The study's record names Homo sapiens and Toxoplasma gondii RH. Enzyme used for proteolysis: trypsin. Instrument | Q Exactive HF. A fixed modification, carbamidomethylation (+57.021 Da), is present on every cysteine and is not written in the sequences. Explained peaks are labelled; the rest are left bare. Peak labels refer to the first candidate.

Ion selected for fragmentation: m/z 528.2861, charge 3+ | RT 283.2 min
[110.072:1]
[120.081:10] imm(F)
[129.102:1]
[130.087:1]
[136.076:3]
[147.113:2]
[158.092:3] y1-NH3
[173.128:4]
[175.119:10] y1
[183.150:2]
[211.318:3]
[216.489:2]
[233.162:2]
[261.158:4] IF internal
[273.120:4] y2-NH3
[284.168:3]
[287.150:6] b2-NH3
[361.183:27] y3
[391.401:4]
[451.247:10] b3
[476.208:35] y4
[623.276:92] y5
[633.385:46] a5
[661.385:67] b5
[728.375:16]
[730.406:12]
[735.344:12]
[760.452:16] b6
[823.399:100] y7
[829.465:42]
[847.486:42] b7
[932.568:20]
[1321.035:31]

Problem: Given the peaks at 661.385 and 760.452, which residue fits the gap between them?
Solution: The interval measures 99.067 and matches valine (V), residue mass 99.068.

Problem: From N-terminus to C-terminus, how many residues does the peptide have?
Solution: Its length is 13 residues.

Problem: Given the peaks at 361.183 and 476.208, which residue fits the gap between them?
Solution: The gap is 115.025, which matches aspartate (D), residue mass 115.027.

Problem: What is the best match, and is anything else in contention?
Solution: FRFPLVSIFDADR
Assignment confidence: very strong
Other contenders: n/a